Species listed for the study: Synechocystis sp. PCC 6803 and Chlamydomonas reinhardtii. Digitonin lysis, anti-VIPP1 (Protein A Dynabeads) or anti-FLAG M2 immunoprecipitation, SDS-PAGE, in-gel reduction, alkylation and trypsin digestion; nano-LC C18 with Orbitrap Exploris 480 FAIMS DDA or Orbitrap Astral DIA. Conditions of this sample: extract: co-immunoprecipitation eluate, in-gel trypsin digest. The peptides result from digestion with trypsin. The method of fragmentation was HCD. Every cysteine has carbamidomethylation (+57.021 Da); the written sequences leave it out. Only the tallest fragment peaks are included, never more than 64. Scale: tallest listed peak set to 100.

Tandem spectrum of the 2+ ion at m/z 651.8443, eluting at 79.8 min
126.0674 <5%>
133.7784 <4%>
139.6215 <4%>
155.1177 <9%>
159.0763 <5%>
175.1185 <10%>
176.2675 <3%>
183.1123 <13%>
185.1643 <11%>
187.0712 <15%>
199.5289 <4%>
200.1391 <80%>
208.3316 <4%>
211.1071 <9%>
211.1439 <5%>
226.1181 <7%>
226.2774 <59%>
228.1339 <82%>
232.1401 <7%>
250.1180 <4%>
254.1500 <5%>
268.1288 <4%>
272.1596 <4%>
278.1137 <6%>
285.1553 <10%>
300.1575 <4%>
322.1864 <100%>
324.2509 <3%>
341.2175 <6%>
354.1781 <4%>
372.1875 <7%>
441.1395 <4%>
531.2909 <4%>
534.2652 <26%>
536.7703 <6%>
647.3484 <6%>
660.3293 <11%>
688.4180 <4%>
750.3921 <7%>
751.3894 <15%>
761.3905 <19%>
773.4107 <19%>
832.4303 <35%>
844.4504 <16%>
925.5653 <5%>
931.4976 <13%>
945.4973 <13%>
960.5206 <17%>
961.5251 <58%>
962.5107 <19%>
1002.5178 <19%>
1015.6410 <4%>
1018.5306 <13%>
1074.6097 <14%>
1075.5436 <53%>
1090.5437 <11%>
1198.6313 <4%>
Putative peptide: NLGSVANLPN[+0.9840]FR [very high, 99%]
Theoretical neutral mass: 1301.6728 Da
Precursor mass error: +1.0 ppm
Cleavages seen: 9 of 11
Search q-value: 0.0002
Source protein: NAD(P)-binding domain-containing protein (CHLRE_02g083800v5, A0A2K3E0N9)
Protein's organism: Chlamydomonas reinhardtii
Neutral mass: 1301.674 Da
Annotated peaks: 175.12 is y(1), 200.14 is a(2), 211.11 is b(2)-NH3, 211.14 is int. LP, 228.13 is b(2), 268.13 is b(3)-NH3, 285.16 is b(3), 322.19 is y(2), 354.18 is b(4)-H2O, 372.19 is b(4), 534.27 is y(4), 647.35 is y(5), 761.39 is y(6), 832.43 is y(7), 931.50 is y(8), 1018.53 is y(9), 1075.54 is y(10)